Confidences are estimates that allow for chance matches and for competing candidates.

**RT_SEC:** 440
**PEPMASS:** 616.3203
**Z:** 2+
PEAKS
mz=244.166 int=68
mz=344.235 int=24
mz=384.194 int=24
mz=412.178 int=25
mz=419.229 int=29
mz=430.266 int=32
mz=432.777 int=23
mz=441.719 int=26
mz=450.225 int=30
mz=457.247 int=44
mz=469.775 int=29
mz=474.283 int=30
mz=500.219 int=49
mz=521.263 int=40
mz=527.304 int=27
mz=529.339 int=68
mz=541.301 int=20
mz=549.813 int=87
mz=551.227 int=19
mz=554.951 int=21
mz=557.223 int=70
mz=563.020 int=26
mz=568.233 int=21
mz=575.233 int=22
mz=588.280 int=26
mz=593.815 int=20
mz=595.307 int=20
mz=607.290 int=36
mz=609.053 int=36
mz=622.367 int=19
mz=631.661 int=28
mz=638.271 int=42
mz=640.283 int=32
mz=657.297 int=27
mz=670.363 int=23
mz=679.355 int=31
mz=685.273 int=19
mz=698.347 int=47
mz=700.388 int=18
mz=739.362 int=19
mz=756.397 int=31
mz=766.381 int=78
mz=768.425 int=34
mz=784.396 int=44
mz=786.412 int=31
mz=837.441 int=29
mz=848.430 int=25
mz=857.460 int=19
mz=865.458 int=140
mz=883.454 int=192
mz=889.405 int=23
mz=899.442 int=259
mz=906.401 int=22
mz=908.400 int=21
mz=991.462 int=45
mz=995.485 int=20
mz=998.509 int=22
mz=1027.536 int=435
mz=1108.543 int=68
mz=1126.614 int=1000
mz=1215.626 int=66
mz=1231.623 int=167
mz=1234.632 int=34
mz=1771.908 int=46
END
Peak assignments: 244.166 [y(2)], 430.266 [y(4)], 529.339 [y(5)], 457.247 [b(4)], 588.280 [b(5)], 889.405 [b(8)]
Best hit: [+57.0215]-VKGDMDVSVPK (very weak); else VK[+57.0215]GDMDVSVPK (very weak)
The site of the modification is ambiguous.

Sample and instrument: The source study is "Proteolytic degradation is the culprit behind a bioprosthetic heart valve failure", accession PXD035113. Material from Homo sapiens was analysed. The peptides come from proteins digested with trypsin. Data were collected on maXis.